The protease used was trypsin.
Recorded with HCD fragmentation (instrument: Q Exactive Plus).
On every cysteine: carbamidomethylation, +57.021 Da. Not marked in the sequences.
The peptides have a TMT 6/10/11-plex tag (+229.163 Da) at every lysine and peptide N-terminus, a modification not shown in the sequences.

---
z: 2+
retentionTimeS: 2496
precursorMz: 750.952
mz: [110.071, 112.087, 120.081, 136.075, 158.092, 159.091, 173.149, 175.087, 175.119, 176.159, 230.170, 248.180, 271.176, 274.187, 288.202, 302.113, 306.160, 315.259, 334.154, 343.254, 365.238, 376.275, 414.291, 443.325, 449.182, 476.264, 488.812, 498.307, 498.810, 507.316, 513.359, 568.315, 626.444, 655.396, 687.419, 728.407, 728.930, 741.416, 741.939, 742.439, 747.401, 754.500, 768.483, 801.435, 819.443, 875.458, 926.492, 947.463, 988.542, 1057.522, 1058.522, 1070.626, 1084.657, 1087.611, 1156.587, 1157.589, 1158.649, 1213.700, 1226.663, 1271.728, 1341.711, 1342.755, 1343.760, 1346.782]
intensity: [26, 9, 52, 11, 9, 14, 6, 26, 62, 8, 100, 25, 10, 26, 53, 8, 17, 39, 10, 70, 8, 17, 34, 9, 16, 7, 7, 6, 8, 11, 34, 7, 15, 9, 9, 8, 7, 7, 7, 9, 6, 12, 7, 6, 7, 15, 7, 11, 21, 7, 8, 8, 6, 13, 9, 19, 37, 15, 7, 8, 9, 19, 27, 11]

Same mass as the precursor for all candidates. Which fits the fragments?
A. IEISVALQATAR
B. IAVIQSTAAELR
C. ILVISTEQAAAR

IAVIQSTAAELR, candidate B. The number of matched b and y ions is 3 for A, 14 for B and 3 for C.

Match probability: 0.99
Annotated peaks: 112.087: Imm-R-NH3, 158.092: y1-NH3, 175.119: y1, 230.170: tag ion, 271.176: y2-NH3, 288.202: y2, 315.259: a1, 343.254: b1, 414.291: b2, 513.359: b3, 626.444: b4, 741.939: precursor-H2O++, 742.439: precursor-NH3++, 747.401: y7, 754.500: b5, 875.458: y8, 988.542: y9, 1084.657: b9, 1087.611: y10, 1158.649: y11, 1213.700: b10